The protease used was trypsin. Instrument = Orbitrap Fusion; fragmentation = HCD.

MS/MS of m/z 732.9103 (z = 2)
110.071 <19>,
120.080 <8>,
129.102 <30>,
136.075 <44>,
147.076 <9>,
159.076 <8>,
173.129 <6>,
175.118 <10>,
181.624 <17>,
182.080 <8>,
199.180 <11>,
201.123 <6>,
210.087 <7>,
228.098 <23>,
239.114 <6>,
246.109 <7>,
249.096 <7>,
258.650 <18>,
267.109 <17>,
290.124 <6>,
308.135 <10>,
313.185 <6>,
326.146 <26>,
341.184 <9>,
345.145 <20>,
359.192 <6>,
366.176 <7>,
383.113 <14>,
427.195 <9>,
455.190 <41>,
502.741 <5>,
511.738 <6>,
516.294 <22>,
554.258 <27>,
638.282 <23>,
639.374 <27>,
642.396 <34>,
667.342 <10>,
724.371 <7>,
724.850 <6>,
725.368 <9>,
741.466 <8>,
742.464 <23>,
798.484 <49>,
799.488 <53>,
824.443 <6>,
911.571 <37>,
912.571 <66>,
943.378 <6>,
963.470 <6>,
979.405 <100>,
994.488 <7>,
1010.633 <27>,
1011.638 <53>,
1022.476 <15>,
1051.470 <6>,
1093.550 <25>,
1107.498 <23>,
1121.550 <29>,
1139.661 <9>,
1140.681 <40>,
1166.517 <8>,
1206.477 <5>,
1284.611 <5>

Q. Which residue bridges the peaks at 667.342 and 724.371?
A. A difference of 57.029 is observed; it matches glycine (G), residue mass 57.021.

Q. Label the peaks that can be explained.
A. [(110.071, "immonium H"), (175.118, "y1"), (308.135, "b3-H2O"), (326.146, "b3"), (366.176, "internal-HEV"), (427.195, "a4"), (455.190, "b4"), (554.258, "b5"), (642.396, "y6"), (667.342, "b6"), (724.371, "b7"), (741.466, "y7"), (798.484, "y8"), (911.571, "y9"), (1010.633, "y10")]

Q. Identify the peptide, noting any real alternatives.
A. STHEVLGVPTVVAR (prob. 0.99)

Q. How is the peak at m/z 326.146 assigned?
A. The peak at m/z 326.146 belongs to b3, i.e. the first 3 residues (STH), charge 1+.

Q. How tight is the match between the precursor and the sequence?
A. Referenced to the computed m/z of 732.9121, the error is -2.4 ppm.

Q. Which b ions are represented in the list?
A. b3, b4, b5, b6 and b7.

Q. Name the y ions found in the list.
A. y1, y6, y7, y8, y9 and y10.